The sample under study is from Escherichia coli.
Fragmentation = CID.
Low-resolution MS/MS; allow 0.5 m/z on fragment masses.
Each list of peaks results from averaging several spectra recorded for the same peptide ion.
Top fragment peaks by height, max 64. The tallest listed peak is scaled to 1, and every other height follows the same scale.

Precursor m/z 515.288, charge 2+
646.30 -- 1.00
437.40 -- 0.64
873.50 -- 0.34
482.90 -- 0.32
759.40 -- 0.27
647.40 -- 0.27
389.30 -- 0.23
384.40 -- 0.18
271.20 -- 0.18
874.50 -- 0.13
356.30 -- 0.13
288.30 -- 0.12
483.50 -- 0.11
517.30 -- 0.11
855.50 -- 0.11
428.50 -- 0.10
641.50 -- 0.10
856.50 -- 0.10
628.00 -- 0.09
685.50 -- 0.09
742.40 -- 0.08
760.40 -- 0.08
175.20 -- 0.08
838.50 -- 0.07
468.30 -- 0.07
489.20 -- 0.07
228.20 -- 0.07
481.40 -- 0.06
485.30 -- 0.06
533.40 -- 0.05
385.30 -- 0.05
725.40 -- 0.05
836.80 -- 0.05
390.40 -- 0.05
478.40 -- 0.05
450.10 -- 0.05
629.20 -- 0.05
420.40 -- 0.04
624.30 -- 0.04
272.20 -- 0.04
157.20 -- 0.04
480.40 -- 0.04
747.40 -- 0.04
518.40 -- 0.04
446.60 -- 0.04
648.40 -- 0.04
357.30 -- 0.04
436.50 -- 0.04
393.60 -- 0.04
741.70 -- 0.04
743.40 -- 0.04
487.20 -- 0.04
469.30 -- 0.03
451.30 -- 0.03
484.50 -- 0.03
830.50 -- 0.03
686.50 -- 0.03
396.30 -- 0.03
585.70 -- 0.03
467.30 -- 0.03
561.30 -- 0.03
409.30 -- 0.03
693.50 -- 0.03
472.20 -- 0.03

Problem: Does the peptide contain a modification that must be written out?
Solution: Negative.

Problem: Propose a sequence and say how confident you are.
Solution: GVNLEQTIR (secure)

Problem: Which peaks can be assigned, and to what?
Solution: y1 = 175.20, y2 = 288.30, y3 = 389.30, y4 = 517.30, y5 = 646.30, y6 = 759.40, y7 = 873.50, y7++ = 437.40, b3 = 271.20, b4 = 384.40, b6 = 641.50, b7 = 742.40, b8 = 855.50, b6-NH3 = 624.30, b7-NH3 = 725.40, b8-NH3 = 838.50, a4 = 356.30, a5 = 485.30, b4 isotope = 385.30, y3 isotope = 390.40, y4 isotope = 518.40, y5 isotope = 647.40, b7 isotope = 743.40, y6 isotope = 760.40, y7 isotope = 874.50

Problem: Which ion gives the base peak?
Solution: m/z 646.30: y5, the last 5 residues (EQTIR), charge 1+.

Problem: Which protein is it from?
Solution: Formate acetyltransferase 1 (pflB, P09373), residues 211 to 219.

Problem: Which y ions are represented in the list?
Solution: y1, y2, y3, y4, y5, y6 and y7.

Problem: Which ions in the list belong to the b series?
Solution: b3, b4, b6, b7 and b8.